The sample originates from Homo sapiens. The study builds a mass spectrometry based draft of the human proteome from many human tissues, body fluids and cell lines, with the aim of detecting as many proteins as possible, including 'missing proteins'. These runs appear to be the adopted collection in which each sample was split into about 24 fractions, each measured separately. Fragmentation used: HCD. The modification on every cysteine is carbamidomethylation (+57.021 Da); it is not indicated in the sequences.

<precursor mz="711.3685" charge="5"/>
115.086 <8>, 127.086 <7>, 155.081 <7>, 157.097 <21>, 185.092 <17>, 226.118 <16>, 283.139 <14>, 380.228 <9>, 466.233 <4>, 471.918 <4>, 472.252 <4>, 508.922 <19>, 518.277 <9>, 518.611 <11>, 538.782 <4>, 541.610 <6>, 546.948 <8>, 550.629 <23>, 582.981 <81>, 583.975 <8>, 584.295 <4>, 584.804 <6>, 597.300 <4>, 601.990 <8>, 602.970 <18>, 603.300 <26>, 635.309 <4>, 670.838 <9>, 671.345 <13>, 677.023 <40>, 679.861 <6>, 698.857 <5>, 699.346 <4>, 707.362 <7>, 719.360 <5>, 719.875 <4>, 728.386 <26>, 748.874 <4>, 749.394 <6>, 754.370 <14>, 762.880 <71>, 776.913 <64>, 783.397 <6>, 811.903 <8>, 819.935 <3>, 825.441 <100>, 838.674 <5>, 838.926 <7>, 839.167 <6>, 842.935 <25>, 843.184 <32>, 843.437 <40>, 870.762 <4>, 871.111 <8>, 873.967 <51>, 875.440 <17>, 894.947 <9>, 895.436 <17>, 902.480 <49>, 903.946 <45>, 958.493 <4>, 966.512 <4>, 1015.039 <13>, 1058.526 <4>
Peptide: SPPGKPQGPPPQGGNQPQGPPPPPGKPQGPPPQGGNK [high]
Formula: C157H242N48O47; Share of listed intensity explained: 73%; Precursor neutral mass: 3551.806 Da
Marked peaks: 538.782 is y11++ | 679.861 is y14++ | 728.386 is y15++ | 776.913 is y16++ | 518.277 is y16+++ | 825.441 is y17++ | 550.629 is y17+++ | 873.967 is y18++ | 582.981 is y18+++ | 902.480 is y19++ | 601.990 is y19+++ | 966.512 is y20++ | 1015.039 is y21++ | 677.023 is y21+++ | 185.092 is b2 | 749.394 is b8 | 472.252 is b10++ | 584.804 is b12++ | 698.857 is b15++ | 762.880 is b16++ | 875.440 is b18++ | 903.946 is b19++ | 671.345 is y14-NH3++ | 719.875 is y15-NH3++ | 754.370 is b16-NH3++ | 894.947 is b19-H2O++ | 895.436 is b19-NH3++ | 157.097 is a2 | 127.086 is internal PG-CO | 155.081 is internal PG | 226.118 is internal PQ | 283.139 is internal PQG | 380.228 is internal PPGK | 518.611 is y16+++ 13C